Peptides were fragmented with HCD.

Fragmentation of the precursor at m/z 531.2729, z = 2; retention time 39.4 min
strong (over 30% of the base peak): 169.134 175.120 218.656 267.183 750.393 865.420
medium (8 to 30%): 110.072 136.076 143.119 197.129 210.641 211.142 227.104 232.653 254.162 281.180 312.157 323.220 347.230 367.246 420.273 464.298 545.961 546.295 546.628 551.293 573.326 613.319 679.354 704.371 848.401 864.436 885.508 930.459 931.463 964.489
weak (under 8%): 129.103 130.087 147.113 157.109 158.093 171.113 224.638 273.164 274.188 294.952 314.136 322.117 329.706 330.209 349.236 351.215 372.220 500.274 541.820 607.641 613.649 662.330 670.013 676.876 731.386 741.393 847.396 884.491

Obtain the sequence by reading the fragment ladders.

Precursor: m/z 531.2729; charge: 2+; neutral mass: 1060.531 Da.

The y series goes from the C-terminus, and its starting value is water plus a proton (19.018):
y1 175.120: +156.102 = R
y2 274.188: +99.068 = V
y4 551.293: +277.105 = a gap, perhaps N + Y
y5 679.354: +128.061 = Q
y6 750.393: +71.039 = A
y7 865.420: +115.027 = a gap consistent with D
y8 964.489: +99.069 = V
Delta mass, final y ion to intact peptide (MH+): 97.05 = P

b ladder (N-terminus first), start = proton (1.007):
b2 197.129: +196.122 = a gap, perhaps P + V
b3 312.157: +115.028 = a gap consistent with D

The steps fix PV[115.028 Da]AQ[277.105 Da]VR, where a mass stands for residues that they leave open.

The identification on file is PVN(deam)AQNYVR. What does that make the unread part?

115.028 Da is N(deam), whose residues add up to 115.027.
277.105 Da is NY, whose residues add up to 277.106.
The whole peptide comes to 1060.530 Da, against 1060.531 measured.

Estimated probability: 99%
Assigned peaks: imm(Y) 136.076, y1-H2O 157.109, y1-NH3 158.093, a2 169.134, y1 175.120, b2 197.129, y2 274.188, b3 312.157, y4 551.293, y5-NH3 662.330, y5 679.354, y6 750.393, y7-NH3 848.401, y7 865.420, y8 964.489